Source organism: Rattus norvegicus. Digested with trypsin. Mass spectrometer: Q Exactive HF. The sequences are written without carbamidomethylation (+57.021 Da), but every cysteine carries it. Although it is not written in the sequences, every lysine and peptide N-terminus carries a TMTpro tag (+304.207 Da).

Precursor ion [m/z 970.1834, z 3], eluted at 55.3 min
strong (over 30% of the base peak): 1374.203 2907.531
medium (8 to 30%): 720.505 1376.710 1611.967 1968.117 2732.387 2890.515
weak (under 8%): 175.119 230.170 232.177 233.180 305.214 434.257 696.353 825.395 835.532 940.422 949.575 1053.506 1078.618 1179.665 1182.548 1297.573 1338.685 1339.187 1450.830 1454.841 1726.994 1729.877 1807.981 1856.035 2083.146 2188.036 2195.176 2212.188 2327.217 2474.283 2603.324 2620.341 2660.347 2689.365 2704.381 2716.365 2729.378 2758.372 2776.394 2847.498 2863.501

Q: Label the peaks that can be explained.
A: 1611.967 = y8 | 720.505 = y3 | 940.422 = b5 | 696.353 = b3 | 1297.573 = b8 | 175.119 = y1 | 1726.994 = y9 | 434.257 = b1 | 949.575 = y5 | 2603.324 = b14-18 | 1179.665 = y7 | 1182.548 = b7 | 305.214 = intact tag | 825.395 = b4 | 1856.035 = y10 | 2195.176 = y13-18 | 1078.618 = y6 | 835.532 = y4 | 1053.506 = b6 | 1729.877 = b9

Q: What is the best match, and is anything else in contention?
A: EFDEDLEDKTENDKIR
Conf.: firm

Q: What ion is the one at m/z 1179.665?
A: The signal at m/z 1179.665 corresponds to y7, namely the last 7 residues (TENDKIR), charge 1+.

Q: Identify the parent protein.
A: Neuronal-specific septin-3 (Septin3, Q9WU34), residues 240 to 255; it is shared, with other genes numbering 1.

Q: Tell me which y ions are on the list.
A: y1, y3, y4, y5, y6, y7, y8, y9 and y10.

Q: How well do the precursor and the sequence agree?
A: Error 0.0 ppm vs. calculated m/z 970.1834.